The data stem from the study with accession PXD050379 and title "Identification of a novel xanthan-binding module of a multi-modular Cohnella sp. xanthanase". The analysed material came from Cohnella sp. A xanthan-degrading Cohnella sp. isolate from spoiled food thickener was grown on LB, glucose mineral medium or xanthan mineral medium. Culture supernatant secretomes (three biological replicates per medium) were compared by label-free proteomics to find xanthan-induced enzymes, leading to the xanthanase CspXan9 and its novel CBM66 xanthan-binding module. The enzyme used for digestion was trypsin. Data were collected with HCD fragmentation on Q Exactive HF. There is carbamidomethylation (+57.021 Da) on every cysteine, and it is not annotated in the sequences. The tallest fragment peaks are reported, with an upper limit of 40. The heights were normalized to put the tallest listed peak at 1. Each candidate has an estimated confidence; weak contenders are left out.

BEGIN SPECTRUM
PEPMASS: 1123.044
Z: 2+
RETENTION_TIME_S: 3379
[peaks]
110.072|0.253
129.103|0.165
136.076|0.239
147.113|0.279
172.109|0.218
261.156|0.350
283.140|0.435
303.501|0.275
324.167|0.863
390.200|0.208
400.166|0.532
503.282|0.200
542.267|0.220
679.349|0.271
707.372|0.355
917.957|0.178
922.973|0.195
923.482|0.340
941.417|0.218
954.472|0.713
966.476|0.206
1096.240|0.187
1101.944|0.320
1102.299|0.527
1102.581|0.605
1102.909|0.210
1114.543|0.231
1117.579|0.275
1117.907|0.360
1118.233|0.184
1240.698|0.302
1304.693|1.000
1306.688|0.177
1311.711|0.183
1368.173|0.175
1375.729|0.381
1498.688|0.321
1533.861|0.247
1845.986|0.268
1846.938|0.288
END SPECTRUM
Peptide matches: {"GGPGMPEMLAPTSQIVGM[Oxidation]GLGTK": "60%"}
Peak labels: y13 1304.693, b5 400.166, y14 1375.729, y18 2+ 923.482, y13-CH4SO 1240.698, y1 147.113, y7 679.349, p-NH3 2+ 1114.543, internal-PEMLA 542.267, b10 941.417, y1-H2O 129.103